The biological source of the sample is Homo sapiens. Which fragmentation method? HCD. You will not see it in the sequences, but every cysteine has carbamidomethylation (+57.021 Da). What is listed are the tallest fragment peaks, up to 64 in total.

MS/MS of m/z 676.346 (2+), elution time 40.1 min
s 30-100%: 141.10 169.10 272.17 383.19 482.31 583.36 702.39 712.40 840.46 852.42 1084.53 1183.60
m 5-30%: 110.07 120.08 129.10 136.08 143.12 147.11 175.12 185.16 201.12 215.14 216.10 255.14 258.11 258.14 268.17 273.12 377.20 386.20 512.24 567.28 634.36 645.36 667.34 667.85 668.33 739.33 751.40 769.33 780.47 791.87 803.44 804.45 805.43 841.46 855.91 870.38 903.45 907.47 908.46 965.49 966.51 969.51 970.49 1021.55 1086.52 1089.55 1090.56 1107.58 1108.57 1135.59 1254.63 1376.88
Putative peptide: PAVDEQETPLPR (99%)
Molecular formula: C58H94N16O21
Bond coverage: 10 of 11
Protein: Ran-binding protein 9 (RANBP9, Q96S59)
Protein's organism: Homo sapiens
Observed mass: 1350.677 Da
Residues whose order the peaks leave open: P9-L10
Fragment annotation:
b2: 169.10
y9: 1084.53
y10: 1183.60
y4: 482.31
a2: 141.10
y7: 840.46
b4: 383.19
y6: 712.40
y5: 583.36
y2: 272.17
y11: 1254.63
y8: 969.51
b3: 268.17
y1: 175.12
b5: 512.24
precursor-H2O^2: 667.34
b8: 870.38
b7: 769.33
int EQ: 258.11
y2-NH3: 255.14